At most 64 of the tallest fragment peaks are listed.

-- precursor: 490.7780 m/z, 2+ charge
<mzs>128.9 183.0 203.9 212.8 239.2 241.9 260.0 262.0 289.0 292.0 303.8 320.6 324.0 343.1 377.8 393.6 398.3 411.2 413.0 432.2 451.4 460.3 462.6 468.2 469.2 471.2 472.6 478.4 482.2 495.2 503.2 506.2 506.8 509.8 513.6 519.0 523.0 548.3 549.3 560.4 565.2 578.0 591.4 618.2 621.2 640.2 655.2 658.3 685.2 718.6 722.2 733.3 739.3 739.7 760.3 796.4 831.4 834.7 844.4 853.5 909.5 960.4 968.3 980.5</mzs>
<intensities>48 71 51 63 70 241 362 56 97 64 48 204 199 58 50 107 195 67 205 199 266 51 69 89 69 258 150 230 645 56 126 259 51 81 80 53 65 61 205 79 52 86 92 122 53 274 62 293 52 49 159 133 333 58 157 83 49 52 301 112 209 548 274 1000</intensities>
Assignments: 203.9 is y2 +GK, 432.2 is y4 +PM, 503.2 is y5 +A, 640.2 is y6 +H, 320.6 is y6++, 739.3 is y7 +V, 909.5 is y9 +GI, 128.9 is b2 +AG, 241.9 is b3 +I, 478.4 is b5 +VH, 549.3 is b6 +A, 722.2 is y7-NH3, 460.3 is b5-H2O, 482.2 is precursor-H2O++
Shortlist:
1. AGIVHAPMGK 99%
Mods: none
Molecular formula: C43H73N13O11S
Theoretical neutral mass: 979.5273 Da
Explained intensity: 30%
Cleavages seen: 7 of 9
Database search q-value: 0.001
Taxon: Desulfonema magnum
Precursor neutral mass: 979.541 Da

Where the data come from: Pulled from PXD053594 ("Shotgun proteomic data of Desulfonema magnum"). Organism: Desulfonema magnum str. Montpellier. Cell pellets lysed in urea/thiourea buffer, reduced, alkylated, in-solution trypsin digest (1 µg); nanoLC trap-column with 25 cm C18 column, 240 min gradient; captive spray ESI, amaZon speed ETD ion trap, positive mode, top-20 MS/MS. Conditions of this sample: material: cells; medium: malate; extract: whole-cell lysate, in-solution tryptic digest (shotgun). The sample was digested using trypsin. The spectra were recorded on Bruker Daltonics amaZon series. Fragment m/z values are accurate only to about 0.5.